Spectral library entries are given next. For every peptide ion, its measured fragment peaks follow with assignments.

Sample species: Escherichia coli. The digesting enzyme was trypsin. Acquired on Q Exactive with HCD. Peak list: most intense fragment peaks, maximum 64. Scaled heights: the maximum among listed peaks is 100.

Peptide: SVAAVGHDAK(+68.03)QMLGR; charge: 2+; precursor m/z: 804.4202
-----
110.072 = 16 <immonium H>
131.179 = 5
131.289 = 2
143.082 = 2 <internal AA>
143.118 = 4
152.107 = 13
159.113 = 41 <a(2)>
167.093 = 4 <internal GH-28>
175.119 = 10 <y(1)>
187.108 = 52 <b(2)>
195.088 = 8 <internal GH>
197.130 = 5
213.124 = 4
232.141 = 22 <y(2)>
240.134 = 6 <b(3)-18>
242.151 = 7 <internal VAA>
253.094 = 5 <internal HD>
258.117 = 2
258.145 = 87 <b(3)>
284.162 = 2
301.187 = 12 <a(4)>
310.115 = 5 <internal GHD>
311.171 = 15 <b(4)-18>
329.182 = 67 <b(4)>
345.225 = 9 <y(3)>
368.192 = 4
386.204 = 3
400.257 = 6 <a(5)>
409.186 = 2 <internal VGHD>
410.240 = 6 <b(5)-18>
428.252 = 2 <b(5)>
467.263 = 4 <b(6)-18>
476.265 = 11 <y(4)>
551.260 = 2
562.288 = 31 <y(9)(2+)>
573.280 = 8
590.799 = 30 <y(10)(2+)>
594.336 = 7 <a(7)>
604.323 = 14 <y(5)>
622.328 = 6 <b(7)>
640.333 = 19 <y(11)(2+)>
658.330 = 2
675.851 = 20 <y(12)(2+)>
711.369 = 25 <y(13)(2+)>
711.872 = 27 <y(13)(2+) M+1>
737.359 = 7 <b(8)>
795.413 = 5 <precursor-18(2+)>
795.917 = 6 <precursor-18(2+) M+1>
800.447 = 10 <y(6)>
871.481 = 33 <y(7)>
949.447 = 4
986.508 = 45 <y(8)>
1004.512 = 2 <b(10)>
1123.567 = 25 <y(9)>
1132.576 = 4 <b(11)>
1133.566 = 2
1163.559 = 5 <y(10)-17>
1180.591 = 100 <y(10)>
1180.870 = 2
1263.618 = 2 <b(12)>
1264.627 = 2 <b(12) M+1>
1279.661 = 26 <y(11)>
1350.702 = 12 <y(12)>
1421.730 = 10 <y(13)>
-----
Estimated probability: 99%

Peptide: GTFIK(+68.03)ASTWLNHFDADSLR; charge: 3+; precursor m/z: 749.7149
-----
101.071 = 3
103.055 = 4
110.072 = 23 <immonium H>
120.081 = 100 <immonium F>
129.102 = 11
130.065 = 4
136.076 = 8
141.066 = 3 <b(2)-18>
152.107 = 82
157.134 = 3
159.077 = 4 <b(2)>
159.092 = 21 <immonium W>
169.134 = 12
175.119 = 12 <y(1)>
183.113 = 4 <internal SL-18>
183.149 = 6
197.129 = 4
201.123 = 37 <internal SL>
212.103 = 3
227.102 = 4
229.118 = 11
233.165 = 11
240.171 = 7 <internal K(+68.03)A-28>
260.141 = 4
266.124 = 3
268.166 = 7 <internal K(+68.03)A>
272.173 = 4
288.134 = 35 <b(3)-18>
306.145 = 9 <b(3)>
310.213 = 6 <internal IK(+68.03)>
355.198 = 5 <internal K(+68.03)AS>
373.222 = 4
375.235 = 17 <y(3)>
391.236 = 3
408.225 = 4
457.282 = 3 <internal FIK(+68.03)>
480.731 = 4 <y(8)(2+)>
543.327 = 10
555.292 = 3
561.300 = 11 <y(5)>
571.323 = 4
594.293 = 3 <y(10)(2+)>
655.278 = 3
658.366 = 3
676.326 = 9 <y(6)>
687.333 = 6 <y(11)(2+)>
737.859 = 4 <y(12)(2+)>
759.403 = 4
768.365 = 3
781.373 = 11 <y(13)(2+)>
808.383 = 5 <y(14)-17(2+)>
816.892 = 17 <y(14)(2+)>
823.394 = 14 <y(7)>
832.435 = 5
832.934 = 8
906.449 = 5
914.952 = 12 <y(15)(2+)>
960.454 = 12 <y(8)>
971.508 = 3
972.512 = 6
1074.495 = 17 <y(9)>
1109.574 = 4
1187.580 = 9 <y(10)>
1373.665 = 3 <y(11)>
-----
Estimated probability: 99%